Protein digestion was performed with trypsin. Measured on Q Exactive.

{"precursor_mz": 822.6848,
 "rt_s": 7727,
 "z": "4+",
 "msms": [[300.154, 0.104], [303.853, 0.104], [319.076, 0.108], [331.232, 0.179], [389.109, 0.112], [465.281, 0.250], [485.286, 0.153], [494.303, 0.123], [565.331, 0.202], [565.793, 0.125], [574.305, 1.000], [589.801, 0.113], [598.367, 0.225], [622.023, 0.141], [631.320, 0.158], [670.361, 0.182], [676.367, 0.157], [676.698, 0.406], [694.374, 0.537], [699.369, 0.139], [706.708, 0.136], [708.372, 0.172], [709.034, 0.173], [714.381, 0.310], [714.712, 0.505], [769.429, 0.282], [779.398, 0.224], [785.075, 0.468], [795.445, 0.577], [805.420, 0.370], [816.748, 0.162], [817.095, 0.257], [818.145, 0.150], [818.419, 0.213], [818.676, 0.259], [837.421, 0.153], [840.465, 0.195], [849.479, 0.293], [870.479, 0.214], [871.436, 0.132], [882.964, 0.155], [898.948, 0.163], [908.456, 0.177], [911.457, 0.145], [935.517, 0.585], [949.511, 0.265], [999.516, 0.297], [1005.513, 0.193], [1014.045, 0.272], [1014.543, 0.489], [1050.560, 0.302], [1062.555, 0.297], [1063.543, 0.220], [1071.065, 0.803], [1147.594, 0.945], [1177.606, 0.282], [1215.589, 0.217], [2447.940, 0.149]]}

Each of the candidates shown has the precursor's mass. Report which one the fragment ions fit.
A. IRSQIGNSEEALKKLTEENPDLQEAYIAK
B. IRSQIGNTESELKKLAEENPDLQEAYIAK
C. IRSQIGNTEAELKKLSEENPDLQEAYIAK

B
Matched b and y ions: 19 for A, 23 for B and 21 for C.

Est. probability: 99%
Interpreted peaks: 331.232 = y3, 485.286 = b4, 494.303 = y4, 565.331 = y5, 565.793 = y10-NH3 2+, 574.305 = y10 2+, 598.367 = b5, 631.320 = y11 2+, 676.367 = b18 3+, 694.374 = y6, 714.381 = b19 3+, 714.712 = b19 3+ M+1, 769.429 = b7, 785.075 = b21 3+, 805.420 = y7-NH3, 818.419 = precursor-NH3 4+, 818.676 = precursor-NH3 4+ M+1, 840.465 = b15-H2O 2+, 849.479 = b15 2+, 870.479 = b8, 908.456 = b24 3+, 935.517 = y8, 949.511 = b17 2+, 999.516 = b9, 1005.513 = b18-NH3 2+, 1014.045 = b18 2+, 1014.543 = b18 2+ M+1, 1050.560 = y9, 1062.555 = b19-NH3 2+, 1071.065 = b19 2+, 1147.594 = y10, 1215.589 = b11